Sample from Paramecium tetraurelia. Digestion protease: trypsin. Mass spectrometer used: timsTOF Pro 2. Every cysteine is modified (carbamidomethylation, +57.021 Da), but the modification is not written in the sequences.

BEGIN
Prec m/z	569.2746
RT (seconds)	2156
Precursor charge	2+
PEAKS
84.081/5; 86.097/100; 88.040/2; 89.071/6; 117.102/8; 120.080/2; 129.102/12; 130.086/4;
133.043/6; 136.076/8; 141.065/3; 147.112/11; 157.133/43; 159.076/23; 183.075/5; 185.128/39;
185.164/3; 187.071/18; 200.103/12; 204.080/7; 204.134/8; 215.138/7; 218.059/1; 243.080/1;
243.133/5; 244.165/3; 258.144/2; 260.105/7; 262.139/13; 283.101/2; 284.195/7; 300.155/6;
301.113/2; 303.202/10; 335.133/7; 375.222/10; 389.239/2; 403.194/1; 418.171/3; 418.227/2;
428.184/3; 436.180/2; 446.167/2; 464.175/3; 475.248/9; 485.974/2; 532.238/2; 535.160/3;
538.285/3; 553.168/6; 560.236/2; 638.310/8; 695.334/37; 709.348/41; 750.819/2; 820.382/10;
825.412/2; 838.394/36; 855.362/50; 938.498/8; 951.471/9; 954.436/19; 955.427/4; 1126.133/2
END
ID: DAIEGNYIDK
Reliability: 99%
Alternative assignments: none
Chemical formula: C49H76N12O19; Error: -0.3 ppm; Bond coverage: 7 of 9; Order not shown by the fragments: D1-A2, G5-N6
Peak identities: 147.112 is y1, 262.139 is y2, 375.222 is y3, 538.285 is y4, 709.348 is y6, 838.394 is y7, 951.471 is y8, 187.071 is b2, 300.155 is b3, 129.102 is y1-H2O, 130.086 is y1-NH3, 820.382 is y7-H2O, 88.040 is a1, 159.076 is a2, 215.138 is int(IE-CO), 243.133 is int(IE), 283.101 is int(EGN-H2O), 301.113 is int(EGN), 335.133 is int(GNY), 464.175 is int(EGNY), 84.081 is Imm-K-NH3, 86.097 is Imm-L/I, 136.076 is Imm-Y
Further peaks fit a co-eluting peptide: ALVCGYGDVGK, 2+, precursor 569.78. Ions: 185.128 is b2, 204.134 is y2, 284.195 is b3, 303.202 is y3, 418.227 is y4, 475.248 is y5, 638.310 is y6, 695.334 is y7, 855.362 is y8, 954.436 is y9